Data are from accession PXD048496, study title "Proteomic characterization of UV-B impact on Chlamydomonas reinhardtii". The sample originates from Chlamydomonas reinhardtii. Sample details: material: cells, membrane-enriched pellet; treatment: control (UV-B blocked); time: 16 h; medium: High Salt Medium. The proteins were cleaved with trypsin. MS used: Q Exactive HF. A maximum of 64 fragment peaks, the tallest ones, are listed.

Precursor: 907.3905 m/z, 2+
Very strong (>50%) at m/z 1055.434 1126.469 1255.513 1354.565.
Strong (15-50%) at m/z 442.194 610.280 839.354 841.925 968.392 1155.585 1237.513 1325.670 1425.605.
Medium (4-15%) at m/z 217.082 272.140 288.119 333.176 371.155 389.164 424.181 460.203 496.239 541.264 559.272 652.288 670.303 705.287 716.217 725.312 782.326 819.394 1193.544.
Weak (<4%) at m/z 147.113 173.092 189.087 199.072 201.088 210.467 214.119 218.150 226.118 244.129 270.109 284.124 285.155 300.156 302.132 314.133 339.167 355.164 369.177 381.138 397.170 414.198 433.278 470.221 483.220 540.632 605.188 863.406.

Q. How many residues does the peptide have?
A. A total of 18 residues.

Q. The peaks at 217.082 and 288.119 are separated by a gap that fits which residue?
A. That is a gap of 71.037, so it matches alanine (A) (residue mass 71.037).

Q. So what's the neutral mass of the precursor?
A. By the relation M = (m/z − 1.00728) × 2, M is 1812.766 Da.

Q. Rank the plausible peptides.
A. SEATAVEASEGGDNYDAK
Probability: 99%

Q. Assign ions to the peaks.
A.
y1	147.113
internal AT	173.092
a2	189.087
b2-H2O	199.072
internal EA	201.088
b2	217.082
y2	218.150
internal ATA-H2O	226.118
internal ATA	244.129
b3-H2O	270.109
internal EAT-H2O	284.124
b3	288.119
internal AVE	300.156
internal EAT	302.132
y3	333.176
b4-H2O	371.155
b4	389.164
b5-H2O	442.194
b5	460.203
y4	496.239
b6-H2O	541.264
b6	559.272
y5	610.280
b7-H2O	670.303
y6	725.312
y7	782.326
y8	839.354
y9	968.392
y10	1055.434
y11	1126.469
y12-H2O	1237.513
y12	1255.513
y13	1354.565
y14	1425.605

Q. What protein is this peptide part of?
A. H/ACA ribonucleoprotein complex subunit 2 (CHLRE_16g690500v5, A8JB67), residues 7 to 24.